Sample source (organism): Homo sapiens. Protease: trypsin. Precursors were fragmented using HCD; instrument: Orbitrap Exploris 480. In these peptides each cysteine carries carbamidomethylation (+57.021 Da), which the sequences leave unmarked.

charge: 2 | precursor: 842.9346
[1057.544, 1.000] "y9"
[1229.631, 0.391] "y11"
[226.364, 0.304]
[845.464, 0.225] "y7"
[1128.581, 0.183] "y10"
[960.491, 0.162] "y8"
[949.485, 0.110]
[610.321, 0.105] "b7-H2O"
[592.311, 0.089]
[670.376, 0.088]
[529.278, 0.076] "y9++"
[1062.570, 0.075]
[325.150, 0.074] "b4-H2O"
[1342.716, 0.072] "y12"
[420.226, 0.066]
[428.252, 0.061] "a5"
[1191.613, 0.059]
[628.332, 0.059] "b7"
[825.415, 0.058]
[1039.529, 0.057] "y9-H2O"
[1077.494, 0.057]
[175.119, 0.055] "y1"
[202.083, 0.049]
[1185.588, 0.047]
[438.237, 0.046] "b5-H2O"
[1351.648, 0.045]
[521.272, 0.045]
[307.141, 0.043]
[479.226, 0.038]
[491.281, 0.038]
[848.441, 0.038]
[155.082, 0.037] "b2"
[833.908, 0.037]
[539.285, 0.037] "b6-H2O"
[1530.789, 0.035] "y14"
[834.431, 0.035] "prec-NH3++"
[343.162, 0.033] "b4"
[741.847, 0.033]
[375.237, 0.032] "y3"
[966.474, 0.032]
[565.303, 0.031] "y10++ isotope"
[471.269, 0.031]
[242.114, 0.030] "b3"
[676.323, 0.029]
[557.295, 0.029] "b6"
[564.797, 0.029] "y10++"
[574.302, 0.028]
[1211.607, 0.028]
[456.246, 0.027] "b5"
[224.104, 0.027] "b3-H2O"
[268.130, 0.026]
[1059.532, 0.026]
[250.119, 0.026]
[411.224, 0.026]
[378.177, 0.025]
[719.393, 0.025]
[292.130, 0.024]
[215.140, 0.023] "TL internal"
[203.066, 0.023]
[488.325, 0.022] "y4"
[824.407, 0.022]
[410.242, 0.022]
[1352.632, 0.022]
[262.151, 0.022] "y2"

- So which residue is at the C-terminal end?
  Arginine [R].

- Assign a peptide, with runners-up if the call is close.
  GPSTLTAPN(deam)GHYILSR (confidence 0.99)

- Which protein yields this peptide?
  Insulin receptor substrate 1 (IRS1, P35568), residues 472 to 487.

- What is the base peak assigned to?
  m/z 1057.544 is identified as y9, representing the last 9 residues (PNGHYILSR), charge 1+.